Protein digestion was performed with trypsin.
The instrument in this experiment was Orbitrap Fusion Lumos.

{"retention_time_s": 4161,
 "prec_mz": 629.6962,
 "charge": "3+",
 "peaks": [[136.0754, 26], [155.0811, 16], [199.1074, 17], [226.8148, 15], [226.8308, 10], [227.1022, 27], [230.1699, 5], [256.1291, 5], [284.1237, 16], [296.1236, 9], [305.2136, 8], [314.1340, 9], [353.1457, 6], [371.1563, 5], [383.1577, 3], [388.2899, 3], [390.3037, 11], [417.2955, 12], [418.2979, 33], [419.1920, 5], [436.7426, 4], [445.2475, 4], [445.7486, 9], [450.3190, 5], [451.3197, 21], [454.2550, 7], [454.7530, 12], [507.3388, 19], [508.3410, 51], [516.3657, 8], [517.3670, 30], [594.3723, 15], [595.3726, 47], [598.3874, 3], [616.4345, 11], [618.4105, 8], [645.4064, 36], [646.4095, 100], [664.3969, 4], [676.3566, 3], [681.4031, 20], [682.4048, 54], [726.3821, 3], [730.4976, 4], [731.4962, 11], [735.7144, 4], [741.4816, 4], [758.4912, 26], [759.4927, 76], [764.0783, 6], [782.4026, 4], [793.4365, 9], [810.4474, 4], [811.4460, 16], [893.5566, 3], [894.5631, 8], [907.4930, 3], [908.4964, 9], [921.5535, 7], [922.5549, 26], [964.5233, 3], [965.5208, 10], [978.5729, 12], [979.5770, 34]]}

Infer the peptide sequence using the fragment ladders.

The precursor sits at m/z 629.6962 with charge 3+, so the neutral mass is 1886.067 Da.

For the y series, read from the C-terminus and start from water plus a proton (19.018):
y1 451.3197: +432.3019 = K(+304.21)
y2 508.3410: +57.0213 = G
y3 595.3726: +87.0316 = S
y4 682.4048: +87.0322 = S
y5 811.4460: +129.0412 = E
y6 908.4964: +97.0504 = P
y7 965.5208: +57.0244 = G
Gap between the last y ion and the whole peptide (MH+): 921.55 = an open gap

Reading from the N-terminal end, the b series starts at a proton (1.007):
b1 418.2979: +417.2906 = L/I with the terminal +304.21
b2 517.3670: +99.0691 = V
b3 646.4095: +129.0425 = E
b4 759.4927: +113.0832 = L/I
b5 922.5549: +163.0622 = Y
b6 979.5770: +57.0221 = G

[TMTpro]-IVEIYGPESSGK[TMTpro] is the matched peptide, and its calculated mass is 1886.065 Da. Caveat: nothing in these steps tells L from I.

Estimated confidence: very strong, 99%
Annotated peaks: 646.4095 (b3) | 759.4927 (b4) | 682.4048 (y4) | 508.3410 (y2) | 595.3726 (y3) | 979.5770 (b6) | 418.2979 (b1) | 517.3670 (b2) | 227.1022 (PE internal) | 922.5549 (b5) | 136.0754 (imm Y) | 451.3197 (y1) | 199.1074 (PE-CO internal) | 155.0811 (GP internal) | 811.4460 (y5) | 284.1237 (GPE internal) | 454.7530 (y6^2) | 731.4962 (a4) | 390.3037 (a1) | 965.5208 (y7) | 793.4365 (y5-H2O) | 296.1236 (PES-H2O internal) | 314.1340 (PES internal) | 445.7486 (y6-H2O^2) | 908.4964 (y6) | 305.2136 (cleaved tag) | 618.4105 (a3) | 894.5631 (a5) | 371.1563 (GPES internal) | 664.3969 (y4-H2O) | 741.4816 (b4-H2O) | 726.3821 (y11-H2O^2)